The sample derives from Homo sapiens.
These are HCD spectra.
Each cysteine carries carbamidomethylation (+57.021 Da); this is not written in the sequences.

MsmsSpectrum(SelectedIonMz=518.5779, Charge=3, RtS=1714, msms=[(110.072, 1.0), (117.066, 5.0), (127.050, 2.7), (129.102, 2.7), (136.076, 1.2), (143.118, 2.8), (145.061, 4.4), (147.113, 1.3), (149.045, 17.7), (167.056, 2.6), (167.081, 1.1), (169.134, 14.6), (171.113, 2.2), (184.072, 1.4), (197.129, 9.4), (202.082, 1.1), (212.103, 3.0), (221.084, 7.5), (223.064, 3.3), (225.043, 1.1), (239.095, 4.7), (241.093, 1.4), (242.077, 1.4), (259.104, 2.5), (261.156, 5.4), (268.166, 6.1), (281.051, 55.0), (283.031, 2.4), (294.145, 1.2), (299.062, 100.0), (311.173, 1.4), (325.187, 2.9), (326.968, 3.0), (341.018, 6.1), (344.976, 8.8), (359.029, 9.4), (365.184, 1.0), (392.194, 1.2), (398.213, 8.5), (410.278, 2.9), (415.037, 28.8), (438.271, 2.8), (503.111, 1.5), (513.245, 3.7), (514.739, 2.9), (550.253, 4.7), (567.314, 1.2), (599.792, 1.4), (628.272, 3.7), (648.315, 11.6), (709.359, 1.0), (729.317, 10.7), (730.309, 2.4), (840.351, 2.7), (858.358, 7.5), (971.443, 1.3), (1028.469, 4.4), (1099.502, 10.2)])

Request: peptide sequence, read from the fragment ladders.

A neutral mass of 1552.712 Da follows from the precursor at m/z 518.5779 with charge 3+.

Beginning at water plus a proton (19.018), read the y ions from the C-terminus:
y1 147.113: +128.095 = K
y ion 261.156: +114.043 = perhaps N, or G + G
y ion 398.213: +137.057 = H
y ion 513.245: +115.032 = D
y ion 628.272: +115.027 = D
y ion 729.317: +101.045 = T
y ion 858.358: +129.041 = E
y ion 971.443: +113.085 = L/I
y ion 1028.469: +57.026 = G
y ion 1099.502: +71.033 = A
The last y ion falls 454.22 short of MH+, which corresponds to unidentified residues

b series, N-terminal end first, starting from the mass of a proton (1.007):
b2 145.061: +144.054 = a gap that fits G + S (order open)
b3 259.104: +114.043 = N

b 259.104 plus y 1099.502 differs from the neutral mass plus two protons by 196.12 = a gap that fits P + V (order open)

From these steps alone: [gap 144.054]N[gap 196.12]AGLETDDH[gap 114.043]K. I and L are not distinguished.

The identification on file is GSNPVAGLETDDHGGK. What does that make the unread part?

144.054: GS, 144.053 by calculation
196.12: PV, 196.121 by calculation
114.043: GG, 114.043 by calculation
The whole peptide comes to 1552.712 Da, against 1552.712 measured.

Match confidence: very strong
Peak annotations: 110.072 (H immonium), 117.066 (a2), 127.050 (b2-H2O), 129.102 (y1-H2O), 145.061 (b2), 147.113 (y1), 241.093 (b3-H2O), 242.077 (b3-NH3), 259.104 (b3), 261.156 (y3), 268.166 (internal PVA), 311.173 (internal NPV), 325.187 (internal PVAG), 398.213 (y4), 438.271 (internal PVAGL), 513.245 (y5), 514.739 (y10^2), 550.253 (y11^2), 567.314 (internal PVAGLE), 599.792 (y12^2), 628.272 (y6), 648.315 (y13^2), 729.317 (y7), 840.351 (y8-H2O), 858.358 (y8), 971.443 (y9), 1028.469 (y10), 1099.502 (y11)